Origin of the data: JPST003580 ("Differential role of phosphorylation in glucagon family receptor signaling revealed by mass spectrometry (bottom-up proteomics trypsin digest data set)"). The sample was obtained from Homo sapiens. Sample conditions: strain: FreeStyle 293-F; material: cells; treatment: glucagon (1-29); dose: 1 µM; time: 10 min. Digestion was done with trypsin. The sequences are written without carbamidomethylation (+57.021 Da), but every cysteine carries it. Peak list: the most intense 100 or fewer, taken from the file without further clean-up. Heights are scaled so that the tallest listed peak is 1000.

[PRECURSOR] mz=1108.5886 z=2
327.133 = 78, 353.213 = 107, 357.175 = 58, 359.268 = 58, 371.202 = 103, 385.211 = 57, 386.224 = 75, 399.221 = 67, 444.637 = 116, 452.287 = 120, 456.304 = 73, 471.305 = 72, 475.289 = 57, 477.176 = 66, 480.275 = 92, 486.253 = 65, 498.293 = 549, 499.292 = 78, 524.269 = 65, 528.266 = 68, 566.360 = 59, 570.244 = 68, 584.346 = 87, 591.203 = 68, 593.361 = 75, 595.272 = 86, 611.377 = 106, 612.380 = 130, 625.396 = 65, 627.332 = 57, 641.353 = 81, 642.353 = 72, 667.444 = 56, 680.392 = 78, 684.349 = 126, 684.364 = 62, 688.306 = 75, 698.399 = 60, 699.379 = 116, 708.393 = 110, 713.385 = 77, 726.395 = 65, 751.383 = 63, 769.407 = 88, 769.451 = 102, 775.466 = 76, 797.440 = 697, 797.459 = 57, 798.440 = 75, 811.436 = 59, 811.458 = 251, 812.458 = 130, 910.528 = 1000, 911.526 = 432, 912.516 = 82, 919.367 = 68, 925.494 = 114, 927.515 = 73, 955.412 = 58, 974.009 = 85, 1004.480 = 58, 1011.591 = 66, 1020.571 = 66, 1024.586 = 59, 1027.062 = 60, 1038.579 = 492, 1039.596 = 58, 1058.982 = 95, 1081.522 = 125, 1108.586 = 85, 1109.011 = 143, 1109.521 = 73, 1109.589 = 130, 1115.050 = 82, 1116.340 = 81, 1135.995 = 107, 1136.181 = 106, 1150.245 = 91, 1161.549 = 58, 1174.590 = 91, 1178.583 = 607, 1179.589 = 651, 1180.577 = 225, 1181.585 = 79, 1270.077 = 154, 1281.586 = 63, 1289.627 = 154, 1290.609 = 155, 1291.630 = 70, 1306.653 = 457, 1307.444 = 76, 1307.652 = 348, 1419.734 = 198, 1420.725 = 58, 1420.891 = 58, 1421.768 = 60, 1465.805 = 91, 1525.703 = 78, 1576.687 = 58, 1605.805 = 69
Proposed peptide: AVVDLIDAIQPGCINYDLVK (confident, 99%)
Modifications: only the fixed ones
Molecular formula: C99H162N24O31S
Calculated mass: 2215.1559 Da
Precursor mass error: +3.1 ppm
Bond coverage: 10 of 19
Protein match: Plastin-3 (PLS3, P13797)
Protein's organism: Homo sapiens
Measured neutral mass: 2215.163 Da
Cleavage: one end was not made by the enzyme
Residues the ladder does not order: A1-V3, G12-D17, L18-K20
Peak labels: y3 +LVK (359.268); y9 (1081.522); y10 +P (1178.583); y11 +Q (1306.653); y12 +I (1419.734); y14 +DA (1605.805); y17^2 +DLI (974.009); b4 (385.211); b5 +L (498.293); b6 +I (611.377); b7 +D (726.395); b8 +A (797.440); b9 +I (910.528); b10 +Q (1038.579); y10-17 (1161.549); y11-17 (1289.627); b5-18 (480.275); b6-18 (593.361); b7-18 (708.393); b10-18 (1020.571); a8 (769.451); prec^2 (1108.586); b5 13C (499.292); b8 13C (798.440); b9 13C (911.526); y10 13C (1179.589); y11 13C (1307.652); y12 13C (1420.725)